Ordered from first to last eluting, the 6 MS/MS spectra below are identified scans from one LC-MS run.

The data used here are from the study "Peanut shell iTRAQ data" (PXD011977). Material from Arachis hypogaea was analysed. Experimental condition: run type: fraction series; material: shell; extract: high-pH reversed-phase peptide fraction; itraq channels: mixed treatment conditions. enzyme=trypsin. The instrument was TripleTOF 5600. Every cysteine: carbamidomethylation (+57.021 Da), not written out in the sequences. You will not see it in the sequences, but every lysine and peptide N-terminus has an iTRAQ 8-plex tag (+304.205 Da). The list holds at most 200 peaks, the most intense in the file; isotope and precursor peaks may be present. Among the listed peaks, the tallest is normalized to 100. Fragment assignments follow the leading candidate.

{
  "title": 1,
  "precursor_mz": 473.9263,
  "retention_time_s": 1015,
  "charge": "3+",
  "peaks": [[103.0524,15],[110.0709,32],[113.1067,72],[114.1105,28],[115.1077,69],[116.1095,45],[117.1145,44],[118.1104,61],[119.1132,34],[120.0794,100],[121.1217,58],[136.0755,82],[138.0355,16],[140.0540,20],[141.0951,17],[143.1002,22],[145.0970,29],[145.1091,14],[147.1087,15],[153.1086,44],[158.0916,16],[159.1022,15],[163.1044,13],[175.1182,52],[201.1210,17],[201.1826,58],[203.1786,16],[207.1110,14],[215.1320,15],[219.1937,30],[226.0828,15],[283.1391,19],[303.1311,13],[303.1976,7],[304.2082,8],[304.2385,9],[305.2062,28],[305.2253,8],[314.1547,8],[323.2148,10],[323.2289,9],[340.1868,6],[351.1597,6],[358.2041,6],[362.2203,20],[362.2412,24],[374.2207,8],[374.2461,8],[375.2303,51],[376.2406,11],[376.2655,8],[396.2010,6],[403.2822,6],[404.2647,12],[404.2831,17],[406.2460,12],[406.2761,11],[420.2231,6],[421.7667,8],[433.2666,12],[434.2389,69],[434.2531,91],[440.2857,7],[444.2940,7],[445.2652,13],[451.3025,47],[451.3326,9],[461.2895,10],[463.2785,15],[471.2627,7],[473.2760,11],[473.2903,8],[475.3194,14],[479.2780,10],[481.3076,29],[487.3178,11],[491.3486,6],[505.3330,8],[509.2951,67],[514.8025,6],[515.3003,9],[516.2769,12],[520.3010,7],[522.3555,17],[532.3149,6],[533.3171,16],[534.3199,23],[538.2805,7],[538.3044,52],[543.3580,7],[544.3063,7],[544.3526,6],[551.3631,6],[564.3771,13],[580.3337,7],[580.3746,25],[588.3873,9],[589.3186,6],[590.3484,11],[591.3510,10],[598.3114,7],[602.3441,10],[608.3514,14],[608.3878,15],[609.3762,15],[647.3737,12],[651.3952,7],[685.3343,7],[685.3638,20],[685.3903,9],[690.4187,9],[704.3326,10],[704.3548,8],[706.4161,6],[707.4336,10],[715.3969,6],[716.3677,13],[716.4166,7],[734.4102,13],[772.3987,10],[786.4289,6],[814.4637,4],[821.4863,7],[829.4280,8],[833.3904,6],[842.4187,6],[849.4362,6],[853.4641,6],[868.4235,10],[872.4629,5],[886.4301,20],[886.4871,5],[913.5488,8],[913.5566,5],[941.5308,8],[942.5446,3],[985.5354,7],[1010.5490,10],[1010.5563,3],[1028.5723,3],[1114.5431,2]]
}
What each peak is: 175.1182 -> y1, 375.2303 -> y3, 538.3044 -> y4, 685.3638 -> y5, 772.3987 -> y6, 829.4280 -> y7, 886.4301 -> y8, 434.2531 -> b1, 533.3171 -> b2, 590.3484 -> b3, 647.3737 -> b4, 734.4102 -> b5, 158.0916 -> y1-NH3, 358.2041 -> y3-NH3, 868.4235 -> y8-H2O, 505.3330 -> a2, 136.0755 -> Y immonium, 113.1067 -> reporter, 114.1105 -> reporter, 115.1077 -> reporter, 116.1095 -> reporter, 117.1145 -> reporter, 118.1104 -> reporter, 119.1132 -> reporter, 121.1217 -> reporter, 534.3199 -> b2 isotope, 591.3510 -> b3 isotope
Assignment: EVGGSFYTVR with an M+1 precursor [high, 99%]
Theoretical neutral mass: 1417.7508 Da | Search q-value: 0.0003

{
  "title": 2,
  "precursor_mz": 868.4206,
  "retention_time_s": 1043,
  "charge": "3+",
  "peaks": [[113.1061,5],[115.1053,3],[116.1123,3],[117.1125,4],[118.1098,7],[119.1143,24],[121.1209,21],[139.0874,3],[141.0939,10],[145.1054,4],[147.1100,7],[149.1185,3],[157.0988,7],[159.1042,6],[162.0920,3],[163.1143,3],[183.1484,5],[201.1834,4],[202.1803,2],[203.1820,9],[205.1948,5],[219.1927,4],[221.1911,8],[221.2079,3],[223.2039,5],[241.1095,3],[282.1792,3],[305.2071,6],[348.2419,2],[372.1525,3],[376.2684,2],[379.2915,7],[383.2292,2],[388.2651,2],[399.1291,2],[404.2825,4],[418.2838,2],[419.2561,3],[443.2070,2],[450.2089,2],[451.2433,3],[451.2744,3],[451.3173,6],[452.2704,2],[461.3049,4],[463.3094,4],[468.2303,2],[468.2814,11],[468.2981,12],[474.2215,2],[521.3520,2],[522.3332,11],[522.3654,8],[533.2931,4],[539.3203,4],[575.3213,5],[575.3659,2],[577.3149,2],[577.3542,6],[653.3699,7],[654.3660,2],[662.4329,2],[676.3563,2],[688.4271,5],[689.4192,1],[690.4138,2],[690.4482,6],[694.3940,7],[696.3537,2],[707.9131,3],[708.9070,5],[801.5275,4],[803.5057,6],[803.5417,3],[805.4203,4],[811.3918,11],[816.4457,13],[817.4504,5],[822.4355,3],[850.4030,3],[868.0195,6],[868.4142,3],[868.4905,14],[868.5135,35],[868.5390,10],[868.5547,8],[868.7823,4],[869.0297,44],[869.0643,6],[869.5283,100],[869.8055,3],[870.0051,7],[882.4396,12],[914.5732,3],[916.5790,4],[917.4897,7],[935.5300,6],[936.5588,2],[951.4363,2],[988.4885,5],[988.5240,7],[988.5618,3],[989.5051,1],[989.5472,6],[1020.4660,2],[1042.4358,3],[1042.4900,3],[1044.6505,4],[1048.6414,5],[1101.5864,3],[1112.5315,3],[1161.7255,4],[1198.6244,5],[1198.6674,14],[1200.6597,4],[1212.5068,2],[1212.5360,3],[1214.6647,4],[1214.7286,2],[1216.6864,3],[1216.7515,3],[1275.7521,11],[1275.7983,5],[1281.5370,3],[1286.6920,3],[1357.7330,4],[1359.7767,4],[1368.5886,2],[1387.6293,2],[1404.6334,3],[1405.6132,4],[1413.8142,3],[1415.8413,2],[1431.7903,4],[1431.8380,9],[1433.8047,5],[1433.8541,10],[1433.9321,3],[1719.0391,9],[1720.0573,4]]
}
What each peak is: 468.2981 -> y4, 539.3203 -> y5, 653.3699 -> y6, 816.4457 -> y7, 917.4897 -> y8, 988.5240 -> y9, 1101.5864 -> y10, 1198.6674 -> y11, 419.2561 -> b1, 533.2931 -> b2, 696.3537 -> b3, 811.3918 -> b4, 882.4396 -> b5, 1042.4358 -> b6, 451.2744 -> y4-NH3, 1212.5360 -> b8-H2O, 282.1792 -> PIA internal, 383.2292 -> PIAT internal, 113.1061 -> reporter, 115.1053 -> reporter, 116.1123 -> reporter, 117.1125 -> reporter, 118.1098 -> reporter, 119.1143 -> reporter, 121.1209 -> reporter, 817.4504 -> y7 isotope
Assignment: NNYDACSTSSPIATYNAPPVR with an M+1 precursor [high, 99%]
Theoretical neutral mass: 2601.2436 Da | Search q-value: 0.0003

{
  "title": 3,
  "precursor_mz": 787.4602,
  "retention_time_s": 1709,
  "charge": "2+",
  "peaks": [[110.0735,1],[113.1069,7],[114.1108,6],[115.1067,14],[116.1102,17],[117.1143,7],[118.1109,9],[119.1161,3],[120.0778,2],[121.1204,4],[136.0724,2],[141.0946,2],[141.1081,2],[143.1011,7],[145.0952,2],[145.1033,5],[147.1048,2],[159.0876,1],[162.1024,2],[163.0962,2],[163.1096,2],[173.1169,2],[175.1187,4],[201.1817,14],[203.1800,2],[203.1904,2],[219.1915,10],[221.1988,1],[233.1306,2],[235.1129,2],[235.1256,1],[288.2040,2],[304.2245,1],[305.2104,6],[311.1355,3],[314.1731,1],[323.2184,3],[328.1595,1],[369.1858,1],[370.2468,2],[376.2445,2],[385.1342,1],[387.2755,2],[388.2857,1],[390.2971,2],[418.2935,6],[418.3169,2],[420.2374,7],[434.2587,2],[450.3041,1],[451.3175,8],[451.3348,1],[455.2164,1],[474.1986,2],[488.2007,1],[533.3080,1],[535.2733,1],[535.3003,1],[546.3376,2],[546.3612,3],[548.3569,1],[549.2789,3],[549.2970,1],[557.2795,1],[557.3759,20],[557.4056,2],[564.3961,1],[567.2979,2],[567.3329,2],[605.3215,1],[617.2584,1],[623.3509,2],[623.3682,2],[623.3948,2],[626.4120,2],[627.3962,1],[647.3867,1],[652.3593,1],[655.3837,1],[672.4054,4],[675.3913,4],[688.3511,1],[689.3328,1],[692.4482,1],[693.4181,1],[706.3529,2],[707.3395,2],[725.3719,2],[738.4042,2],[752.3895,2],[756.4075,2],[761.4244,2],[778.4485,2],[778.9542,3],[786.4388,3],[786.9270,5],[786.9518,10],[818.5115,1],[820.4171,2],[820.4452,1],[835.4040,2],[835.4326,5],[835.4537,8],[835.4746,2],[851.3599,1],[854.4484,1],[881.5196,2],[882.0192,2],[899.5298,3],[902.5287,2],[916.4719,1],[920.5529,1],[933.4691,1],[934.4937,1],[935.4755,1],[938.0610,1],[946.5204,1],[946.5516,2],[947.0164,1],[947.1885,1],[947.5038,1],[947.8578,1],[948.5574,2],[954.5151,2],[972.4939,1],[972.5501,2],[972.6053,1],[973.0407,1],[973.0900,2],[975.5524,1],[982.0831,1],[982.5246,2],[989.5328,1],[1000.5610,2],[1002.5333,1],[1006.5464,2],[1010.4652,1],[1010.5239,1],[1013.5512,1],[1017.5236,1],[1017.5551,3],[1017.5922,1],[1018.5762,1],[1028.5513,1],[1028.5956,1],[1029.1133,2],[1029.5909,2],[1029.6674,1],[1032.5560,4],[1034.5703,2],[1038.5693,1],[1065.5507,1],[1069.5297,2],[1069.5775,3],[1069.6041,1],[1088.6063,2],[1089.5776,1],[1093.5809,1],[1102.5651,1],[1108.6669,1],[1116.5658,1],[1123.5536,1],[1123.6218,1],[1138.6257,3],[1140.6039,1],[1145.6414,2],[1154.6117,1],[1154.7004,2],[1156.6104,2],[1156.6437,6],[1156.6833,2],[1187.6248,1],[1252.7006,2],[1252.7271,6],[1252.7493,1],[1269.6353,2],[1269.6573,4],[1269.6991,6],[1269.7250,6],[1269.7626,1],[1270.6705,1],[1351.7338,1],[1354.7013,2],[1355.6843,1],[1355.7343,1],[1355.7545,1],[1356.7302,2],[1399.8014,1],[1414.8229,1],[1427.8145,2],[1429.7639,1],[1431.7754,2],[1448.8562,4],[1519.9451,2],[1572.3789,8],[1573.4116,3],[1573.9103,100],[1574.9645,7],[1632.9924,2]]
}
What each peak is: 175.1187 -> y1, 387.2755 -> y3, 557.3759 -> y5, 672.4054 -> y6, 899.5298 -> y8, 1028.5956 -> y9, 1156.6437 -> y10, 418.2935 -> b1, 546.3612 -> b2, 675.3913 -> b3, 902.5287 -> b5, 1017.5551 -> b6, 1088.6063 -> b7, 1399.8014 -> b10, 370.2468 -> y3-NH3, 655.3837 -> y6-NH3, 1138.6257 -> y10-H2O, 390.2971 -> a1, 778.4485 -> parent-H2O^2+, 778.9542 -> parent-NH3^2+, 113.1069 -> reporter, 114.1108 -> reporter, 115.1067 -> reporter, 116.1102 -> reporter, 117.1143 -> reporter, 118.1109 -> reporter, 119.1161 -> reporter, 121.1204 -> reporter
Assignment: LQELNN(deam)AVLVR [high, 99%]
Theoretical neutral mass: 1572.9142 Da | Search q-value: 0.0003

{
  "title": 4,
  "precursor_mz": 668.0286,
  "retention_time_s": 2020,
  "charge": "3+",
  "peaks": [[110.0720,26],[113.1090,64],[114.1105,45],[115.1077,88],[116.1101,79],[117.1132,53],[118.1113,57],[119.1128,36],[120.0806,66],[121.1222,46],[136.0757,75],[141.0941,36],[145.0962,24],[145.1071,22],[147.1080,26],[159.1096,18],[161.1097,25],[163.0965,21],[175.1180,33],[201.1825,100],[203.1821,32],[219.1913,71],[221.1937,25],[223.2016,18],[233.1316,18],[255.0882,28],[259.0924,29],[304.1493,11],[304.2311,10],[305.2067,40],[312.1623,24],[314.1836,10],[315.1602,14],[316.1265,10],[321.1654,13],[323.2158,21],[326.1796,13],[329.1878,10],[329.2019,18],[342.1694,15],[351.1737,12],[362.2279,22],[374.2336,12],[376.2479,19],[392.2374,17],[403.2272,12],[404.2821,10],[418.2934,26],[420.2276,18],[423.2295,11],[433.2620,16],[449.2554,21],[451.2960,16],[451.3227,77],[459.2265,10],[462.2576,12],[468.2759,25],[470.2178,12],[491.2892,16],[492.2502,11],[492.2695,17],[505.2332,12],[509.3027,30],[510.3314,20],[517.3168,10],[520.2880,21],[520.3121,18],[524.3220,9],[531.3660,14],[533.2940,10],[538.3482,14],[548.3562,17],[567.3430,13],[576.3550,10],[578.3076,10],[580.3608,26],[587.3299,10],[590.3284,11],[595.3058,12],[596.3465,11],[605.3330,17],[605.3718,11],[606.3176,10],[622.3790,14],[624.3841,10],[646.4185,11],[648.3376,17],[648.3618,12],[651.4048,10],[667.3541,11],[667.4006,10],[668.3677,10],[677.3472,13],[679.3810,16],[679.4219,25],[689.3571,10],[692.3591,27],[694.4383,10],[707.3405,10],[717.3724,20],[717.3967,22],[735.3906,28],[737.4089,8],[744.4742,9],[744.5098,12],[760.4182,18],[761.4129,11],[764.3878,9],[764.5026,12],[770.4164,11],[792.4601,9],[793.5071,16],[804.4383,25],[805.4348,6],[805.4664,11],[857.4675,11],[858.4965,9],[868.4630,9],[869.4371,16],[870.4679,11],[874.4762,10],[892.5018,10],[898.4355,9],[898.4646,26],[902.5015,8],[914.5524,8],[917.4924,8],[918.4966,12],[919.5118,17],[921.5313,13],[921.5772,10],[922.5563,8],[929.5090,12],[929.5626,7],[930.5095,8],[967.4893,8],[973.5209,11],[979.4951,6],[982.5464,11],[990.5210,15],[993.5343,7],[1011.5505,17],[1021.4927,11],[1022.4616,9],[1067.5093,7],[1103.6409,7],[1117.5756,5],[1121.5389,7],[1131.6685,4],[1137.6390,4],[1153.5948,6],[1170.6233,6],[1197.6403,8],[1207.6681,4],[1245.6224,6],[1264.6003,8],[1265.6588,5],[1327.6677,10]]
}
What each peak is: 175.1180 -> y1, 329.1878 -> y3, 492.2502 -> y4, 605.3330 -> y5, 692.3591 -> y6, 805.4664 -> y7, 403.2272 -> y7^2+, 919.5118 -> y8, 990.5210 -> y9, 677.3472 -> y12^2+, 392.2374 -> b1, 449.2554 -> b2, 520.3121 -> b3, 648.3618 -> b4, 735.3906 -> b5, 898.4646 -> b6, 1011.5505 -> b7, 312.1623 -> y3-NH3, 973.5209 -> y9-NH3, 717.3724 -> b5-H2O, 993.5343 -> b7-H2O, 136.0757 -> Y immonium, 113.1090 -> reporter, 114.1105 -> reporter, 115.1077 -> reporter, 116.1101 -> reporter, 117.1132 -> reporter, 118.1113 -> reporter, 119.1128 -> reporter, 121.1222 -> reporter
Assignment: SGAQSYLANLSLYPGR with an M+1 precursor [high, 99%]
Theoretical neutral mass: 2000.0634 Da | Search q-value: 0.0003

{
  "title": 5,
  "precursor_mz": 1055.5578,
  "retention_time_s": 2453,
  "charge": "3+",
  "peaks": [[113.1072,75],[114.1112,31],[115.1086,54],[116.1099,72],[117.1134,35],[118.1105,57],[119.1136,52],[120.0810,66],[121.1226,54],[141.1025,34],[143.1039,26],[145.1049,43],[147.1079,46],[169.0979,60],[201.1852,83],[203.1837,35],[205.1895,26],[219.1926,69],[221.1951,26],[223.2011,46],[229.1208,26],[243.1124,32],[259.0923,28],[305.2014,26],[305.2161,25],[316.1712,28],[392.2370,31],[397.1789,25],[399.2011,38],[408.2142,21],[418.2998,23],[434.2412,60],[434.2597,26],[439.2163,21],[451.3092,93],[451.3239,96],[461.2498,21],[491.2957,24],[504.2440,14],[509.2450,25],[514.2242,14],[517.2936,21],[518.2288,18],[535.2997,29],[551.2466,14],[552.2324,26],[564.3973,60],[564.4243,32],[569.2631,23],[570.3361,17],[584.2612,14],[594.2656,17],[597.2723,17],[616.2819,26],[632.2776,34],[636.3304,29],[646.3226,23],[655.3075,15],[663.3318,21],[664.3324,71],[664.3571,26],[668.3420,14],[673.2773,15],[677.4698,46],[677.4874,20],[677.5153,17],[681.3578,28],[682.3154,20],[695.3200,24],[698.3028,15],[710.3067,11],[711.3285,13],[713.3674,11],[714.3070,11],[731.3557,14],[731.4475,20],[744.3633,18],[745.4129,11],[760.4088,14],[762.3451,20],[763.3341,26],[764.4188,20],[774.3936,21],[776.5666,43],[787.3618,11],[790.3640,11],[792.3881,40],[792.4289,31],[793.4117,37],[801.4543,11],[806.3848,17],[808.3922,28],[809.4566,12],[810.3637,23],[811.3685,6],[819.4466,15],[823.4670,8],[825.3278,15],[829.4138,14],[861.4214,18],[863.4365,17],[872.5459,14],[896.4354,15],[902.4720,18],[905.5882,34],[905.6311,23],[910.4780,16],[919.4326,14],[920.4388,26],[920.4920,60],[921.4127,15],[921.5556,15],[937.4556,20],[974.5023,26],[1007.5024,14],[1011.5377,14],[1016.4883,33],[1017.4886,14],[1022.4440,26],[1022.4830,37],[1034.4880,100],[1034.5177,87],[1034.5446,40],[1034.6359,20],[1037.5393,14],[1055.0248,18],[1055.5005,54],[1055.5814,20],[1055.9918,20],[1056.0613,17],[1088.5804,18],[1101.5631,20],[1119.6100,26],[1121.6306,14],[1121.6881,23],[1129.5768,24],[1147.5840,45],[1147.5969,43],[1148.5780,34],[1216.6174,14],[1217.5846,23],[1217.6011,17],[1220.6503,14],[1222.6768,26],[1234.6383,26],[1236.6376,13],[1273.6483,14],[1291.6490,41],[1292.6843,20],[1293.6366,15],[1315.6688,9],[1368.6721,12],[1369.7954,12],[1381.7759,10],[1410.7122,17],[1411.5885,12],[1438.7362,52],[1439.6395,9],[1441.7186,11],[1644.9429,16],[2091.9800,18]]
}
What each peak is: 451.3239 -> y1, 564.3973 -> y2, 677.4874 -> y3, 776.5666 -> y4, 905.5882 -> y5, 1034.6359 -> y6, 1121.6881 -> y7, 1369.7954 -> y9, 434.2597 -> b1, 535.2997 -> b2, 664.3571 -> b3, 1034.5177 -> b6, 1147.5840 -> b7, 1234.6383 -> b8, 1291.6490 -> b9, 1438.7362 -> b10, 517.2936 -> b2-H2O, 646.3226 -> b3-H2O, 774.3936 -> b4-H2O, 902.4720 -> b5-H2O, 1016.4883 -> b6-H2O, 1129.5768 -> b7-H2O, 1216.6174 -> b8-H2O, 1217.6011 -> b8-NH3, 1273.6483 -> b9-H2O, 1119.6100 -> a7, 316.1712 -> PAF internal, 305.2161 -> intact tag, 113.1072 -> reporter, 114.1112 -> reporter, 115.1086 -> reporter, 116.1099 -> reporter, 117.1134 -> reporter, 118.1105 -> reporter, 119.1136 -> reporter, 121.1226 -> reporter, 1017.4886 -> b6-H2O isotope, 1148.5780 -> b7 isotope
Assignment: ETEQQNISGFSTPAFTSEEVLLK with an M+1 precursor [high, 99%]
Theoretical neutral mass: 3162.6546 Da | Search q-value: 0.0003

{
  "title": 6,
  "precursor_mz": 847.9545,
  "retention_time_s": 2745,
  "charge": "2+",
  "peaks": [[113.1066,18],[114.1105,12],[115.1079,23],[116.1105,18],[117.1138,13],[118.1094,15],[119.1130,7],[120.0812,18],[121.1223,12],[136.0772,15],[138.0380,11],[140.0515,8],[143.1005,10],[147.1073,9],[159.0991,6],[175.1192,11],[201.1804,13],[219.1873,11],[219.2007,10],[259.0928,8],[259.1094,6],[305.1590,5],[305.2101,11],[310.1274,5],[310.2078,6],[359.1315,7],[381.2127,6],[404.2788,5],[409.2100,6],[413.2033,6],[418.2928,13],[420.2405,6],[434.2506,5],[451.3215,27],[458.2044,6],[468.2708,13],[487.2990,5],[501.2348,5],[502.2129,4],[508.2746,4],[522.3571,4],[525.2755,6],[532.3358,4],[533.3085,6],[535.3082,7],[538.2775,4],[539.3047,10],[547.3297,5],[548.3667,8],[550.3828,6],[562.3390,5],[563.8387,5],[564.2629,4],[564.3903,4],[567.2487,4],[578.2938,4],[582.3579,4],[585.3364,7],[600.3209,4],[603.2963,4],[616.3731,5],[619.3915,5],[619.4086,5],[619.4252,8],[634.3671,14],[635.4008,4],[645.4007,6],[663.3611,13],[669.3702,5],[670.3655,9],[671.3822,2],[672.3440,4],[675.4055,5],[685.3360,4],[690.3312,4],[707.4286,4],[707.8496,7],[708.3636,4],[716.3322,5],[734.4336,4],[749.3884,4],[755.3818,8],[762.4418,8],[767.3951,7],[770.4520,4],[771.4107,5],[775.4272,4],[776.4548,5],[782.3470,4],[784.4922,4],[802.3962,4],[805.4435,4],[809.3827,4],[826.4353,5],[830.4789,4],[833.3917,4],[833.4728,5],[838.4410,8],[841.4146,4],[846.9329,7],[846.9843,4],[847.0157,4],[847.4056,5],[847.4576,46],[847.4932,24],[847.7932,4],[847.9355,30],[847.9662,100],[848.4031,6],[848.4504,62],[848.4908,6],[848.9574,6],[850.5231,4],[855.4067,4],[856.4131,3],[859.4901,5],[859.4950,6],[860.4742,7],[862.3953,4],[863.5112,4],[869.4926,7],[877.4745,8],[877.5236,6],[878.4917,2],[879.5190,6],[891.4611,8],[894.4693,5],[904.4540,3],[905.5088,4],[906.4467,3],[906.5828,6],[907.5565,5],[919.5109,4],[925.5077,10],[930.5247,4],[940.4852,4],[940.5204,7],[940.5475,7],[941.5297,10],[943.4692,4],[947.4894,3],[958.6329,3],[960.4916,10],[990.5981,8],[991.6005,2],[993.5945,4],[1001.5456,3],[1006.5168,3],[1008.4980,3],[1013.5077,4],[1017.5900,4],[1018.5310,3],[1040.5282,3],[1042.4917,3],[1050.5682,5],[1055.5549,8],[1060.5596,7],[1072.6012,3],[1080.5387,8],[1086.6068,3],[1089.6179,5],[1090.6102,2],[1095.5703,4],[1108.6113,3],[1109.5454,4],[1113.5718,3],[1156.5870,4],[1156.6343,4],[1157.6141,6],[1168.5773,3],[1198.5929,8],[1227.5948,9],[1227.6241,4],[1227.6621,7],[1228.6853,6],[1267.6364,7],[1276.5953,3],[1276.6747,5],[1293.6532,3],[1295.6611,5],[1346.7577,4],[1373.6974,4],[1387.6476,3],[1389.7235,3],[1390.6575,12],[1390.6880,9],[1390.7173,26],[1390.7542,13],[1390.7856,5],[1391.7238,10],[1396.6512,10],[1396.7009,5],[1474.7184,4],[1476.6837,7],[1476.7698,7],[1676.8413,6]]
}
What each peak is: 175.1192 -> y1, 669.3702 -> y5, 869.4926 -> y7, 940.5204 -> y8, 1055.5549 -> y9, 1156.5870 -> y10, 1227.6241 -> y11, 468.2708 -> b1, 539.3047 -> b2, 755.3818 -> b4, 826.4353 -> b5, 925.5077 -> b6, 1113.5718 -> b8, 1373.6974 -> b10, 305.1590 -> y2-NH3, 809.3827 -> b5-NH3, 1095.5703 -> b8-H2O, 136.0772 -> Y immonium, 305.2101 -> intact tag, 113.1066 -> reporter, 114.1105 -> reporter, 115.1079 -> reporter, 116.1105 -> reporter, 117.1138 -> reporter, 118.1094 -> reporter, 119.1130 -> reporter, 121.1223 -> reporter
Assignment: YATN(deam)AVTSFIFR [fairly high, 85%]; or other [very low, 15%]
Theoretical neutral mass: 1693.8982 Da | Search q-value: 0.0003